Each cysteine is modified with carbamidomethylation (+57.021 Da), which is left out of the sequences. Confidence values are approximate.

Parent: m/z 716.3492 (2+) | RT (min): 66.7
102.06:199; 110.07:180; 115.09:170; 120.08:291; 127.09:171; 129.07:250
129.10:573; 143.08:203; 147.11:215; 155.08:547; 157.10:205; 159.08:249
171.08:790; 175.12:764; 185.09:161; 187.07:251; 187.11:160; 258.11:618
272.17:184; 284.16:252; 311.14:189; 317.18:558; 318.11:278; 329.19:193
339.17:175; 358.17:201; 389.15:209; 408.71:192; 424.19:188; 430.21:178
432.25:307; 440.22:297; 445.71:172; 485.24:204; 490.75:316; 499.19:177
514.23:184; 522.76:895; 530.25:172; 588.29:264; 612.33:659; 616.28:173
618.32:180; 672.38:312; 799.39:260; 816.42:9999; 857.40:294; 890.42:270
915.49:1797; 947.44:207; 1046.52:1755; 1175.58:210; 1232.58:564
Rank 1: GAAGEMVPTGESGLR
Probability correct: 99%
Molecular formula: C58H98N18O22S
Calculated mass: 1430.6824 Da
Error: +1.0 ppm
Matched intensity: 67%
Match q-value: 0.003
Protein: Transmembrane protein 40 (Tmem40, Q4FJU9)
Taxon: Mus musculus
Interpreted peaks: imm E at 102.06, AA-CO internal at 115.09, b2+ at 129.07, AA internal at 143.08, TG internal at 159.08, y1+ at 175.12, GE internal at 187.07, AGE internal at 258.11, GEM internal at 318.11, AGEM internal at 389.15, y8++ at 408.71, y4+ at 432.25, b6-H2O+ at 499.19, y11++ at 588.29, b7+ at 616.28, y6+ at 618.32, y8-NH3+ at 799.39, y8+ at 816.42, y9+ at 915.49, y10+ at 1046.52, y11+ at 1175.58, y12+ at 1232.58

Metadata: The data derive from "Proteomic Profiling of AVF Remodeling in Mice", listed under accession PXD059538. Organism of origin: Mus musculus. Sample details: material: inferior vena cava tissue; time: postoperative day 7. Enzymatic digestion was performed using trypsin. What were the spectra measured on? Q Exactive HF.